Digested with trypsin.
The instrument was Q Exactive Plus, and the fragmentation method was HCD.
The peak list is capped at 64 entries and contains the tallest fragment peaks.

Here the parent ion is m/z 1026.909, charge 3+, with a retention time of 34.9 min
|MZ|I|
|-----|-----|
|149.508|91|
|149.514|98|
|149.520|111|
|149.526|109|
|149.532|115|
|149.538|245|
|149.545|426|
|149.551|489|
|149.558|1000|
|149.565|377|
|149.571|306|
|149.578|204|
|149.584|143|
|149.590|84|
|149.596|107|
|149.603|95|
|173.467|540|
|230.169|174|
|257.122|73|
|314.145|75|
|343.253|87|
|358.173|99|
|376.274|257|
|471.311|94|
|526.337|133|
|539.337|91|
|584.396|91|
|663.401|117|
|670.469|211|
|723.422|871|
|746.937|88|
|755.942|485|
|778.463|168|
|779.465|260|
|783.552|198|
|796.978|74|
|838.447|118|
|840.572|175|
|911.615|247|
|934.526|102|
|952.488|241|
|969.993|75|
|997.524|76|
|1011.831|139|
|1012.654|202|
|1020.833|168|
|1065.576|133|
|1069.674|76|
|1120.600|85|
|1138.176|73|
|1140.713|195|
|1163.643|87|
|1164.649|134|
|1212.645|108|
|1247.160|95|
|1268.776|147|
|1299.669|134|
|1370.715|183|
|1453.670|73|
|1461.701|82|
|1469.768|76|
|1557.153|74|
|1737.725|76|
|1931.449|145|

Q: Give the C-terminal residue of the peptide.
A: K (lysine).

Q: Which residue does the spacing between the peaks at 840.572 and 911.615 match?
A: The gap equals 71.043 and corresponds to alanine (A), which has a residue mass of 71.037.

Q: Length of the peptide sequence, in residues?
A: 26 residues long.

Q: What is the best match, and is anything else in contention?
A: [TMT6plex]-IITILGATGAQGQGVVASFINDPSYK[TMT6plex] - 99%

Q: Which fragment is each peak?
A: intact tag at 230.169, int GAQ at 257.122, int QGQ at 314.145, b1 at 343.253, int TGAQ at 358.173, y1 at 376.274, y2 at 539.337, b4 at 670.469, y4 at 723.422, b5 at 783.552, y5 at 838.447, b6 at 840.572, b7 at 911.615, y6 at 952.488, y16^2+ at 969.993, b8 at 1012.654, y7 at 1065.576, b9 at 1069.674, b10 at 1140.713, y8 at 1212.645, b11 at 1268.776, y9 at 1299.669, y10 at 1370.715, y11 at 1469.768

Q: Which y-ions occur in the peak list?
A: y1, y2, y4, y5, y6, y7, y8, y9, y10, y11 and y16.

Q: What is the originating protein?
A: NmrA-like domain-containing protein (CTHT_0019960, G0S375, Chaetomium thermophilum), residues 4 to 29.

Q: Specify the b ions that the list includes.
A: b1, b4, b5, b6, b7, b8, b9, b10 and b11.

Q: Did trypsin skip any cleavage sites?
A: There are none.